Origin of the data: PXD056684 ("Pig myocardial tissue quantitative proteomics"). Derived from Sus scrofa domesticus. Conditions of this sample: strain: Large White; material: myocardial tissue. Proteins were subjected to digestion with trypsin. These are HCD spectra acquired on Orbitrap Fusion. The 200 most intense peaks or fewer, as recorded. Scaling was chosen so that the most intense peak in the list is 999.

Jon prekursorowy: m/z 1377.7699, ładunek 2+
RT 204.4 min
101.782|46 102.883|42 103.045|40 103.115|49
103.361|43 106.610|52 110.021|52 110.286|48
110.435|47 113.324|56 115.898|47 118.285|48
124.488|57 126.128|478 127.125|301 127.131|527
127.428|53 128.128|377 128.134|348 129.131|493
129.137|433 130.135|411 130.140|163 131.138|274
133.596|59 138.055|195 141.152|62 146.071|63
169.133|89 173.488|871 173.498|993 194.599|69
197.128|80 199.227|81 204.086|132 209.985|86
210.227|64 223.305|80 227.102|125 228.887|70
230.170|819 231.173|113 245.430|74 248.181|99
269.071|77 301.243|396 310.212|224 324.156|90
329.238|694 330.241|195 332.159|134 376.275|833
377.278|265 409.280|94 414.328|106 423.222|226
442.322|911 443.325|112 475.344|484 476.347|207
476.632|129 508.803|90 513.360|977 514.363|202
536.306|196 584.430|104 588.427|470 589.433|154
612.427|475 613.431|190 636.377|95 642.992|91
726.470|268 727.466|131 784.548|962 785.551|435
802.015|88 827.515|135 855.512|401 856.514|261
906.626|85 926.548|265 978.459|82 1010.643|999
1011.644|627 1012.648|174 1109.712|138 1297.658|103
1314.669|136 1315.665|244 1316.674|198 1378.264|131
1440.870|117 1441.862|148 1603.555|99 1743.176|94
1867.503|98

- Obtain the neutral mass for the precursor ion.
  Using (m/z − 1.00728) × 2, the mass is 2753.525 Da.

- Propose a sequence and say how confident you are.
  #1 [TMT6plex]-VLAVNEAGESDPAYVPEPVLVK[TMT6plex], 99%

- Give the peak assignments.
  376.28 y1 +K[TMT6plex] | 475.34 y2 +V | 588.43 y3 +L | 784.55 y5 +PV | 1010.64 y7 +PE | 1109.71 y8 +V | 1440.87 y11 +PAY | 329.24 b1 +[TMT6plex]-V | 442.32 b2 +L | 513.36 b3 +A | 612.43 b4 +V | 726.47 b5 +N | 855.51 b6 +E | 926.55 b7 +A | 1314.67 b11 | 301.24 a1 | 414.33 a2 | 584.43 a4 | 827.52 a6 | 169.13 int(VP-CO) | 197.13 int(VP) | 227.10 int(PE) | 310.21 int(PVL) | 324.16 int(PEP) | 332.16 int(PAY) | 409.28 int(PVLV) | 423.22 int(VPEP) | 536.31 int(PEPVL) | 230.17 cleaved tag | 126.13 reporter | 127.13 reporter | 127.13 reporter | 128.13 reporter | 128.13 reporter | 129.13 reporter | 129.14 reporter | 130.14 reporter | 130.14 reporter | 131.14 reporter | 231.17 cleaved tag 13C | 330.24 b1 13C | 377.28 y1 13C | 443.33 b2 13C | 476.35 y2 13C | 514.36 b3 13C | 589.43 y3 13C | 613.43 b4 13C | 785.55 y5 13C | 856.51 b6 13C | 1011.64 y7 13C | 1012.65 y7 13C2 | 1441.86 y11 13C

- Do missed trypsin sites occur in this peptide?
  None were missed.

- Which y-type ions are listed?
  y1, y2, y3, y5, y7, y8 and y11.

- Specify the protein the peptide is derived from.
  Titin (A0A480SN35), residues 11964 to 11985 (not unique: other genes encoding it, 19).